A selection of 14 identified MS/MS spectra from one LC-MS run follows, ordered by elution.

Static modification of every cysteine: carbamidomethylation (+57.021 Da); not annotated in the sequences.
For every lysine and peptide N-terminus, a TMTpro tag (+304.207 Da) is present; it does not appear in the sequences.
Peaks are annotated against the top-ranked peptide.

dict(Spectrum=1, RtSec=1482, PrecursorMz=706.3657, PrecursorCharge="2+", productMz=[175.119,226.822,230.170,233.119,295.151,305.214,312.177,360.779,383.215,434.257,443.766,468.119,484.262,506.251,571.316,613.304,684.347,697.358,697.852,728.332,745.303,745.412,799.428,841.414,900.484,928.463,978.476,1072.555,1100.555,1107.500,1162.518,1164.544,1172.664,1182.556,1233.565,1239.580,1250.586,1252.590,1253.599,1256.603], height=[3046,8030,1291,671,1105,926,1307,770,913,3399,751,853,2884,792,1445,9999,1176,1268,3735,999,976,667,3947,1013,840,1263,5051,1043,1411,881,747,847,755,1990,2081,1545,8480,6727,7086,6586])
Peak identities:
175.119	y1
312.177	y2
383.215	y3
484.262	y4
613.304	y5
728.332	y6
841.414	y7
978.476	y8
434.257	b1
571.316	b2
799.428	b4
928.463	b5
1100.555	b7
295.151	y2-17
506.251	b6-18^2
1072.555	a7
697.358	precursor-18^2
697.852	precursor-17^2
305.214	cleaved tag
Leading candidate: EHLDETAHR
Estimated confidence: 0.99
PTMs: only the fixed ones | Error: -0.6 ppm | Intensity explained: 46% | Bond coverage: 8 of 8 | Protein match: Glutamine--tRNA ligase (glnS, Q6MN89) | Taxon: Bdellovibrio bacteriovorus | Observed mass: 1410.717 Da | Order not fixed by the main ion series: none

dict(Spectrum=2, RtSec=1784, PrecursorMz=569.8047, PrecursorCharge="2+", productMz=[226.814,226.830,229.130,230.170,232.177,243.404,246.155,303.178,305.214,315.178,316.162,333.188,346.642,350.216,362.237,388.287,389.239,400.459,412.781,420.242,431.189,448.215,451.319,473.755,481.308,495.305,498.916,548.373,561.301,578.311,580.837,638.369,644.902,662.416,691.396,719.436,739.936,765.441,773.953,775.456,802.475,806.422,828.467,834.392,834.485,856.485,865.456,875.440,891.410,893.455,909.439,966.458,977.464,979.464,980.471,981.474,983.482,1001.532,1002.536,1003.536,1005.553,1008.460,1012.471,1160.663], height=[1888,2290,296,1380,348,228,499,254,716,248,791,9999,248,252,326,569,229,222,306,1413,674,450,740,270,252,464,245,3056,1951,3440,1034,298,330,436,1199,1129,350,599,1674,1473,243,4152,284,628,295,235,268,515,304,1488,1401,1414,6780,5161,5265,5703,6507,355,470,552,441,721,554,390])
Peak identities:
246.155	y2
333.188	y3
448.215	y4
561.301	y5
362.237	b1
578.311	b3
691.396	b4
806.422	b5
893.455	b6
229.130	y2-17
315.178	y3-18
316.162	y3-17
431.189	y4-17
875.440	b6-18
865.456	a6
305.214	cleaved tag
Leading candidate: GSEIDSAR
Estimated confidence: 0.99
PTMs: only the fixed ones | Error: -0.2 ppm | Intensity explained: 31% | Bond coverage: 5 of 7 | Protein match: YicC family protein (Bd1567, Q6MMQ8) | Taxon: Bdellovibrio bacteriovorus | Observed mass: 1137.595 Da | Order not fixed by the main ion series: S2-E3, A7-R8

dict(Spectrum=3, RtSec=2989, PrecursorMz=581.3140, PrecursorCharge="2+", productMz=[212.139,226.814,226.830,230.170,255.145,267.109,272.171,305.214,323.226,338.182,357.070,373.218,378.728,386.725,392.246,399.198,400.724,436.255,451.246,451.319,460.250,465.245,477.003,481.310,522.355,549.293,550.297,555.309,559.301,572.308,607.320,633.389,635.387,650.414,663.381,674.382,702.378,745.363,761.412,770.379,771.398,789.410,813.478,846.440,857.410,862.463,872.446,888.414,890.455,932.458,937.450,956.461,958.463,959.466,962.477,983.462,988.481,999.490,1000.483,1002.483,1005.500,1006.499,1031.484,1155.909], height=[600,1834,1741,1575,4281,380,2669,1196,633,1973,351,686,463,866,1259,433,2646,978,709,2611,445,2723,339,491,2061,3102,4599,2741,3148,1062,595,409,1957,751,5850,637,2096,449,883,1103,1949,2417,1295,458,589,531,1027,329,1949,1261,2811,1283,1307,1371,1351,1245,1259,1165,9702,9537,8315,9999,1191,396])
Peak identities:
272.171	y2
373.218	y3
460.250	y4
607.320	y5
770.379	y6
392.246	b1
555.309	b2
702.378	b3
789.410	b4
890.455	b5
255.145	y2-17
771.398	b4-18
872.446	b5-18
674.382	a3
761.412	a4
862.463	a5
572.308	precursor-18^2
305.214	cleaved tag
Leading candidate: SYFSTPR
Estimated confidence: 0.99
PTMs: only the fixed ones | Error: -1.4 ppm | Intensity explained: 22% | Bond coverage: 5 of 6 | Protein match: ABC transporter substrate-binding protein (Bd1982, Q6MLM5) | Taxon: Bdellovibrio bacteriovorus | Observed mass: 1160.613 Da | Order not fixed by the main ion series: P6-R7

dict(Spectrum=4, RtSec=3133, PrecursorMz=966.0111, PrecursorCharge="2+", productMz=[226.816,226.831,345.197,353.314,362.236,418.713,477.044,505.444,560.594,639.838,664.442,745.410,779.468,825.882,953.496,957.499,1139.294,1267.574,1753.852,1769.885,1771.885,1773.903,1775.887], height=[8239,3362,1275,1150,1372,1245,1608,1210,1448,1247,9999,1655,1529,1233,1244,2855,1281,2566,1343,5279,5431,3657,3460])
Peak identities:
664.442	y3
779.468	y4
362.236	b1
1267.574	b8
957.499	precursor-17^2
Leading candidate: GFYTYSEDGKR
Estimated confidence: 0.90
PTMs: only the fixed ones | Error: -0.3 ppm | Intensity explained: 29% | Bond coverage: 3 of 10 | Protein match: enoyl-CoA hydratase (Bd1836, Q6MM12) | Taxon: Bdellovibrio bacteriovorus | Observed mass: 1930.008 Da | Order not fixed by the main ion series: F2-E7, G9-R11

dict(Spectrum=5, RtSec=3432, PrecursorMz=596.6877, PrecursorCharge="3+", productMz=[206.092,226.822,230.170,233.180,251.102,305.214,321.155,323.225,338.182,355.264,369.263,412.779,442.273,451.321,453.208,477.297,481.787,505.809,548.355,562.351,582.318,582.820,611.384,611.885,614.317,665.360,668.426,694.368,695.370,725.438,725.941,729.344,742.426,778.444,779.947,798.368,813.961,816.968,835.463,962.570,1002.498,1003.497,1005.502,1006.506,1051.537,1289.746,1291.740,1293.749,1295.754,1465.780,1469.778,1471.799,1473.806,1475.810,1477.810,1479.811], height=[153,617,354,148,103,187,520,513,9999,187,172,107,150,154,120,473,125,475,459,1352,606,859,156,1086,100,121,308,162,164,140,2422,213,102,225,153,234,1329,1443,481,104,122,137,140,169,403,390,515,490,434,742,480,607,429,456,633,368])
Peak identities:
338.182	y2
453.208	y3
665.360	y5
778.444	y6
835.463	y7
1051.537	y9
369.263	b1^2
412.779	b2^2
477.297	b3^2
505.809	b4^2
562.351	b5^2
611.885	b6^2
668.426	b7^2
725.941	b8^2
321.155	y2-17
305.214	cleaved tag
Leading candidate: KSEGLVIDYR
Estimated confidence: 0.99
PTMs: only the fixed ones | Error: -1.4 ppm | Intensity explained: 55% | Bond coverage: 8 of 9 | Protein match: Type I restriction enzyme endonuclease subunit (hsdR, Q6MH63) | Taxon: Bdellovibrio bacteriovorus | Observed mass: 1787.041 Da | Order not fixed by the main ion series: Y9-R10

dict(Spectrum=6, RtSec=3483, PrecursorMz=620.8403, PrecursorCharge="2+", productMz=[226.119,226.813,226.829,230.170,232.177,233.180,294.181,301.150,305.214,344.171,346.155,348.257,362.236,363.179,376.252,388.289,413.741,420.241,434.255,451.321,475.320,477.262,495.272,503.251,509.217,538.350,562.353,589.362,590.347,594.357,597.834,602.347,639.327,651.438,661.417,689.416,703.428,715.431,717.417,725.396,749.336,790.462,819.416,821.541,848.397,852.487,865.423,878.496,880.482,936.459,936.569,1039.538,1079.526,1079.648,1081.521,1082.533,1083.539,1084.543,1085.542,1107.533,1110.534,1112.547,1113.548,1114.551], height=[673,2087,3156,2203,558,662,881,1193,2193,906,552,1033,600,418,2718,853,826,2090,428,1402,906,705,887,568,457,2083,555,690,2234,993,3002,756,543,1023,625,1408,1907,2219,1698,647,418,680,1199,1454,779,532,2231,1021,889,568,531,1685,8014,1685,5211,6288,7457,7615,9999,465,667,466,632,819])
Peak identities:
362.236	b1
475.320	b2
589.362	b3
717.417	b4
880.482	b5
344.171	y2-17
749.336	y5-17
852.487	a5
305.214	cleaved tag
Leading candidate: GINQYWR
Estimated confidence: 0.90
PTMs: only the fixed ones | Error: -2.0 ppm | Intensity explained: 8% | Bond coverage: 5 of 6 | Protein match: Uncharacterized FAD-dependent dehydrogenase (Bd1860, Q6MLZ3) | Taxon: Bdellovibrio bacteriovorus | Observed mass: 1239.666 Da | Order not fixed by the main ion series: W6-R7

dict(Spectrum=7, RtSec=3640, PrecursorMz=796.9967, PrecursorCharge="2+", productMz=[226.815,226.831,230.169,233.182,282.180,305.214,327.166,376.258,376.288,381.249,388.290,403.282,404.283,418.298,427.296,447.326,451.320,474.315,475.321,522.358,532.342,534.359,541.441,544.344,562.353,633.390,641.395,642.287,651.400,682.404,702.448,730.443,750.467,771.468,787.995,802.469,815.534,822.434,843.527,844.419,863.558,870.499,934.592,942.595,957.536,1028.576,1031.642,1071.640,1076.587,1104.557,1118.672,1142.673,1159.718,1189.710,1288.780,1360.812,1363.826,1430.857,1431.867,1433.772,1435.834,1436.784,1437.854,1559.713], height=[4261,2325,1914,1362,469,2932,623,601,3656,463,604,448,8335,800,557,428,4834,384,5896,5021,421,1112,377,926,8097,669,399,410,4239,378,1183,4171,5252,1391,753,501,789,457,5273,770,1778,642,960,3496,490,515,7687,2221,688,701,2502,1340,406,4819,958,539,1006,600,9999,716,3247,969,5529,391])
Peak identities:
451.320	y1
522.358	y2
651.400	y3
750.467	y4
863.558	y5
934.592	y6
1031.642	y7
1118.672	y8
1189.710	y9
404.283	b1
475.321	b2
562.353	b3
730.443	b5
843.527	b6
942.595	b7
1071.640	b8
1142.673	b9
633.390	y3-18
544.344	b3-18
641.395	b4-18
376.288	a1
447.326	a2
534.359	a3
702.448	a5
815.534	a6
787.995	precursor-18^2
282.180	internal PAI
327.166	internal ASPA
381.249	internal PAIV
305.214	cleaved tag
Leading candidate: VASPAIVEAK
Estimated confidence: 0.90
Competing matches: VLPQTEVAK, 0.05
The evidence is split between these peptides.
PTMs: only the fixed ones | Error: -0.4 ppm | Intensity explained: 67% | Bond coverage: 9 of 9 | Observed mass: 1591.979 Da | Order not fixed by the main ion series: none

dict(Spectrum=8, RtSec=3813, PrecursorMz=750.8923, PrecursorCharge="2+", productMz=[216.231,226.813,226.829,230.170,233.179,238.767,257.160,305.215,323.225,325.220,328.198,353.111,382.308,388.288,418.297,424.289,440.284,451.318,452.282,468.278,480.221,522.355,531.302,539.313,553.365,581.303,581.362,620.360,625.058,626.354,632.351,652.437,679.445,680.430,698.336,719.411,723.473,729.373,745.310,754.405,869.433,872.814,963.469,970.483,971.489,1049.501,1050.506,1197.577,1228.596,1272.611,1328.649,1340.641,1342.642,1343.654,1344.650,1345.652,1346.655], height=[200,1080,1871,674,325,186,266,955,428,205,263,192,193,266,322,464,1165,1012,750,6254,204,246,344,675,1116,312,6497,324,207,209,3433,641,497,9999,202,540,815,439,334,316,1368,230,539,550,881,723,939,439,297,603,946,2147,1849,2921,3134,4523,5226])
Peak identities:
531.302	y4
632.351	y5
1049.501	y10
452.282	b1
539.313	b2
754.405	b5
869.433	b6
970.483	b7
257.160	y2-17
328.198	y3-17
729.373	y6-18
424.289	a1
305.215	cleaved tag
1050.506	y10 13C
Leading candidate: FSSAGDTWAVR
Estimated confidence: 0.90
PTMs: only the fixed ones | Error: +0.5 ppm | Intensity explained: 16% | Bond coverage: 5 of 10 | Protein match: Uncharacterized protein (Bd2351, Q6MKN7) | Taxon: Bdellovibrio bacteriovorus | Observed mass: 1499.770 Da | Order not fixed by the main ion series: S3-G5, W8-R11

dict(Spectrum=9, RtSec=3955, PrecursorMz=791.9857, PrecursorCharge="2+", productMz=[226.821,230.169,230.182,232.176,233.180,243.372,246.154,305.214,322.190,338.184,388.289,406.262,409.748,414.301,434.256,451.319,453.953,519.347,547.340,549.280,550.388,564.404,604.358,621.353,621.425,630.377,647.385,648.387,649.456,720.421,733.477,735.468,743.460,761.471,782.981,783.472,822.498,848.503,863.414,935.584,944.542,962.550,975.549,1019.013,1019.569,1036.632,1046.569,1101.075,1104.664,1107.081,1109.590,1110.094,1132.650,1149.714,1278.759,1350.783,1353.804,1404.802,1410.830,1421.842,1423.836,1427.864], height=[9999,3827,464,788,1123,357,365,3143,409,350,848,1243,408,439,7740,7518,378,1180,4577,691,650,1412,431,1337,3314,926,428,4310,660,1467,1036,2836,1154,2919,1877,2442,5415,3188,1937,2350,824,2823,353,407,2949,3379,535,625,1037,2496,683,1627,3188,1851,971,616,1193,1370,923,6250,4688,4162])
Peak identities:
451.319	y1
564.404	y2
621.425	y3
735.468	y4
822.498	y5
935.584	y6
1036.632	y7
1149.714	y8
434.256	b1
547.340	b2
648.387	b3
761.471	b4
848.503	b5
962.550	b6
1019.569	b7
1132.650	b8
630.377	b3-18
743.460	b4-18
944.542	b6-18
406.262	a1
519.347	a2
733.477	a4
1104.664	a8
782.981	precursor-18^2
783.472	precursor-17^2
305.214	cleaved tag
Leading candidate: EITLSNGLK
Estimated confidence: 0.99
PTMs: only the fixed ones | Error: -1.2 ppm | Intensity explained: 58% | Bond coverage: 8 of 8 | Protein match: Peptidase, M16 family (Bd1078, Q6MNZ4) | Taxon: Bdellovibrio bacteriovorus | Observed mass: 1581.957 Da | Order not fixed by the main ion series: none

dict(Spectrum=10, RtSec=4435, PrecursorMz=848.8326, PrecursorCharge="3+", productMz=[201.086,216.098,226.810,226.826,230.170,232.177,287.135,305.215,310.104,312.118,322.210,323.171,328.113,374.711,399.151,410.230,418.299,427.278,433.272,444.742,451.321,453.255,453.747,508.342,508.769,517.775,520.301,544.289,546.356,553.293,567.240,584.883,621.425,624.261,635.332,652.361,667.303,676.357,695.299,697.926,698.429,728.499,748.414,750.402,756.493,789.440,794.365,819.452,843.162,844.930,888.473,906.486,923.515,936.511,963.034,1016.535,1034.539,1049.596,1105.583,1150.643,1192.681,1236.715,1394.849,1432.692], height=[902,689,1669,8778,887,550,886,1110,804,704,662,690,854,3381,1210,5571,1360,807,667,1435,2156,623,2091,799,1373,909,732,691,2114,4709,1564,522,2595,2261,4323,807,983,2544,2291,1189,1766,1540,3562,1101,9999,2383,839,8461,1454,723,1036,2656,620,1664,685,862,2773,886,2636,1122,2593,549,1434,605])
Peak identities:
451.321	y1
621.425	y3
584.883	y5^2
1394.849	y7
697.926	y7^2
433.272	b2
676.357	b4
789.440	b5
936.511	b6
1049.596	b7
1150.643	b8
843.162	precursor-17^3
305.215	cleaved tag
698.429	y7^2 13C
Leading candidate: GANEIFLTPEKDGLK
Estimated confidence: 0.99
PTMs: only the fixed ones | Error: -0.8 ppm | Intensity explained: 18% | Bond coverage: 9 of 14 | Protein match: Putative cytochrome c biogenesis protein (Bd1604, Q6MMM2) | Taxon: Bdellovibrio bacteriovorus | Observed mass: 2543.476 Da | Order not fixed by the main ion series: G1-A2, N3-E4, P9-E10, K11-D12, G13-L14

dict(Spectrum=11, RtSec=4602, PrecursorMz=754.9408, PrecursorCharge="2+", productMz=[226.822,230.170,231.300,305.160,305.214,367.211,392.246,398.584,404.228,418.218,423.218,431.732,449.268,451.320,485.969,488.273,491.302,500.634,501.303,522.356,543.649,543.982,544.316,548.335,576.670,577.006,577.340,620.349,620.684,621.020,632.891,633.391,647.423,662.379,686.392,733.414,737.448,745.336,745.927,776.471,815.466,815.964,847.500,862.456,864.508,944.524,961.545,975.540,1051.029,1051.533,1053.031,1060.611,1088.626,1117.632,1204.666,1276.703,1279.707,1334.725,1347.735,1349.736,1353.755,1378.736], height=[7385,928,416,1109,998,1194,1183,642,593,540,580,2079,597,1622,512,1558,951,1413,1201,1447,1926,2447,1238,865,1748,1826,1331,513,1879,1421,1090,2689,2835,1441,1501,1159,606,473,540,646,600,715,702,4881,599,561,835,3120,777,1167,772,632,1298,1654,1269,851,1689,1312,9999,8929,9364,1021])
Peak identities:
647.423	y5
776.471	y6
847.500	y7
961.545	y8
1060.611	y9
1117.632	y10
392.246	b1
449.268	b2
548.335	b3
662.379	b4
733.414	b5
862.456	b6
975.540	b7
1088.626	b8
305.160	y2-17
404.228	y3-17
944.524	y8-17
745.927	precursor-18^2
305.214	cleaved tag
Leading candidate: SGVNAEILVFR
Estimated confidence: 0.99
PTMs: only the fixed ones | Error: -0.8 ppm | Intensity explained: 24% | Bond coverage: 8 of 10 | Protein match: Alanine racemase (alr, Q6MIN0) | Taxon: Bdellovibrio bacteriovorus | Observed mass: 1507.867 Da | Order not fixed by the main ion series: V9-R11

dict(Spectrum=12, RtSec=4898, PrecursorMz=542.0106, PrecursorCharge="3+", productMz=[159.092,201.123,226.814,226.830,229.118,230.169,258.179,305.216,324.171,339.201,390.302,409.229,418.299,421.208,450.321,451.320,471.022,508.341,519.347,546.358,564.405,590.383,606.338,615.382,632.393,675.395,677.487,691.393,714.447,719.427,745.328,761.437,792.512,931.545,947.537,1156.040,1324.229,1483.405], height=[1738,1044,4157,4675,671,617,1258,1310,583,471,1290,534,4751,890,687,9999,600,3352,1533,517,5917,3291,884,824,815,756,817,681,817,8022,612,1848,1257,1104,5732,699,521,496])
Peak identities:
451.320	y1
564.405	y2
677.487	y3
792.512	y4
418.299	b1
519.347	b2
590.383	b3
719.427	b4
947.537	b6
390.302	a1
201.123	internal ID-28
229.118	internal ID
305.216	cleaved tag
Leading candidate: ITAEIDIIK
Estimated confidence: 0.99
PTMs: only the fixed ones | Error: -0.3 ppm | Intensity explained: 60% | Bond coverage: 8 of 8 | Protein match: Uncharacterized protein (Bd1924, Q6MLT1) | Taxon: Bdellovibrio bacteriovorus | Observed mass: 1623.010 Da | Order not fixed by the main ion series: none

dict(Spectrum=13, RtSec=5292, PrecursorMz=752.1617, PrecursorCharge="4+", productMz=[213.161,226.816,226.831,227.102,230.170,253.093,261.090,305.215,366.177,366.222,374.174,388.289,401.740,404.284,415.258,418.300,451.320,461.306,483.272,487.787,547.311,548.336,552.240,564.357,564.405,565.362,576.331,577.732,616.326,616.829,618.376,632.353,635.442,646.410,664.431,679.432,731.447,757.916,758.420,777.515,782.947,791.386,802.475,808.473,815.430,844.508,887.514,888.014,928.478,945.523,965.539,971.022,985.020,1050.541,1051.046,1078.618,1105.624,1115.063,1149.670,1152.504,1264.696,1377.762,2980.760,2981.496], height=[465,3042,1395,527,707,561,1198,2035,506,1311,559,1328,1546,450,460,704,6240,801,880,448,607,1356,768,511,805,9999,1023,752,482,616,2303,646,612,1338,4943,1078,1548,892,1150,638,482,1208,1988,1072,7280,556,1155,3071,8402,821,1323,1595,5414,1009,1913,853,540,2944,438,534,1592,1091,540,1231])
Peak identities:
451.320	y1
565.362	y2
664.431	y3
777.515	y4
547.311	b2
802.475	b5
965.539	b6
1078.618	b7
1264.696	b9
1377.762	b10
757.916	b11^2
815.430	b12^2
928.478	b14^2
985.020	b15^2
1050.541	b16^2
1115.063	b17^2
548.336	y2-17
213.161	internal IV
227.102	internal PE
253.093	internal HD
261.090	internal ME
366.177	internal DLH
374.174	internal EIM
305.215	cleaved tag
758.420	b11^2 13C
1051.046	b16^2 13C
Leading candidate: NQALAYLADLHDPEIMEIVNK
Estimated confidence: 0.99
PTMs: only the fixed ones | Error: -0.4 ppm | Intensity explained: 63% | Bond coverage: 15 of 20 | Protein match: Aminopeptidase N (pepN, Q6MK88) | Taxon: Bdellovibrio bacteriovorus | Observed mass: 3004.618 Da | Order not fixed by the main ion series: N1-Q2, A3-A5, A8-D9, P13-E14
Looks chimeric with: VLEPTFGGINLEDIK, 3+, precursor 751.77. Ions: y2 564.405, b3 646.410, y3 679.432, y4 808.473, b5 844.508, b8 1105.624

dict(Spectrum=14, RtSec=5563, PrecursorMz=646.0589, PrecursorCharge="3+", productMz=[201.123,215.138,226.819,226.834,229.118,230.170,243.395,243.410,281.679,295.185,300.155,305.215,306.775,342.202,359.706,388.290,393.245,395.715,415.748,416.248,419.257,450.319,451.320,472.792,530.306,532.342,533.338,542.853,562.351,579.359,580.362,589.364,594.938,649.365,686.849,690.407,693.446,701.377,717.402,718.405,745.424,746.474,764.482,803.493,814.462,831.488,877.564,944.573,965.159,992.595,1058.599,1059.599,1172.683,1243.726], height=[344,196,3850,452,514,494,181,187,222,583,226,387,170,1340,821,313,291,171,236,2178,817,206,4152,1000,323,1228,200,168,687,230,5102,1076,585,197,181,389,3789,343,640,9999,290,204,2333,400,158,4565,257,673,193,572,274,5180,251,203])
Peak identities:
451.320	y1
580.362	y2
693.446	y3
764.482	y4
877.564	y5
992.595	y6
419.257	b1
532.342	b2
589.364	b3
718.405	b4
831.488	b5
944.573	b6
1059.599	b7
1172.683	b8
1243.726	b9
562.351	y2-18
281.679	y2-18^2
746.474	y4-18
701.377	b4-17
814.462	b5-17
690.407	a4
803.493	a5
201.123	internal ID-28
229.118	internal ID
300.155	internal IGE
342.202	internal IID
305.215	cleaved tag
Leading candidate: NIGEIIDIALEK
Estimated confidence: 0.99
PTMs: only the fixed ones | Error: +0.6 ppm | Intensity explained: 76% | Bond coverage: 11 of 11 | Protein match: site-specific DNA-methyltransferase (adenine-specific) (hsdM, Q6MH61) | Taxon: Bdellovibrio bacteriovorus | Observed mass: 1935.155 Da | Order not fixed by the main ion series: none

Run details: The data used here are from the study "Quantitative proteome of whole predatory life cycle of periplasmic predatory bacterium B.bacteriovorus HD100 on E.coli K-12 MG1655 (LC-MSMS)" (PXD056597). The analysed material came from Bdellovibrio bacteriovorus HD100. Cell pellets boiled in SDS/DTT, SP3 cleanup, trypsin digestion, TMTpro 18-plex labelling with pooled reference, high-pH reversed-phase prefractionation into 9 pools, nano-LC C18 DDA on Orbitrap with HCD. The sample: strain: HD100 and K-12 MG1655; material: cell pellet; genotype: wild type; medium: Ca/HEPES buffer. The proteins were cleaved with trypsin. Measured on Orbitrap Fusion Lumos.